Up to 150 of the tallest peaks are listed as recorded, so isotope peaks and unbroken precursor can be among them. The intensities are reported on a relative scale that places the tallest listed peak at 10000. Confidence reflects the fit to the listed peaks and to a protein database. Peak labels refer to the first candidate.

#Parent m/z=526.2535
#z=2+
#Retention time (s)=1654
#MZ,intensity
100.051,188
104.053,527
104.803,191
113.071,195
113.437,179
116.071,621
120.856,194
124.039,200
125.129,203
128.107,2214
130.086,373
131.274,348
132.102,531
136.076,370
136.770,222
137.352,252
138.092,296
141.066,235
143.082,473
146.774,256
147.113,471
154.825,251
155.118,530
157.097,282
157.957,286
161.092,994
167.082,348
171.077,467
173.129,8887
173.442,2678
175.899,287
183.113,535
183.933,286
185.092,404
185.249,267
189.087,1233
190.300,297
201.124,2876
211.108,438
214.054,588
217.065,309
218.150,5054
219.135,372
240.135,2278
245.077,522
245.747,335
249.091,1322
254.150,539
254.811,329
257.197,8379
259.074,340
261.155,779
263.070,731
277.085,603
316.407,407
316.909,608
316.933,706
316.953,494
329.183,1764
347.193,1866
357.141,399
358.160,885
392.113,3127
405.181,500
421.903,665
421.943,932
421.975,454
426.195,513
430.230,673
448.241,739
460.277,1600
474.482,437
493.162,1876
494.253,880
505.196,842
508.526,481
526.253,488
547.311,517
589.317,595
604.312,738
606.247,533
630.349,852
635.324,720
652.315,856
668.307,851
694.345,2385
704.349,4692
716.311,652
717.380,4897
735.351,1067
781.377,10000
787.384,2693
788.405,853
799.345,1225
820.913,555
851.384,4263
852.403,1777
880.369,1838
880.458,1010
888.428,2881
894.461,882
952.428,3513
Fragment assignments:
- y2, 218.15
- y3, 347.19
- y4, 460.28
- y5, 589.32
- y6, 704.35
- y7, 851.38
- y7^2, 426.20
- y8, 952.43
- b2, 201.12
- y3-18, 329.18
- y7-64, 787.38
- y8-64, 888.43
- b2-18, 183.11
- a2, 173.13
- prec-64^2, 494.25
- prec^2, 526.25
- int(DEI), 358.16
- int(M[+15.9949]DE), 392.11
- int(TM[+15.9949]DE), 493.16
- int(M[+15.9949]DEI), 505.20
- immonium M, 104.05
Peptide: VTM[+15.9949]DEIEKA (prob. 0.99)
Molecular formula: C43H74N10O18S; Calculated monoisotopic mass: 1050.4903 Da; Cleavages seen: 7 of 8; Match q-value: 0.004; Source protein: ATP-dependent translocase ABCB1 (ABCB1, P08183); Position in protein: 495-503; Protein's organism: Homo sapiens; Neutral mass: 1050.492 Da

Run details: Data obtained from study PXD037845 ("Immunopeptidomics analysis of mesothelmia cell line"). This sample is of Homo sapiens origin. The workflow contained no protease digestion step. Recorded on Orbitrap Fusion.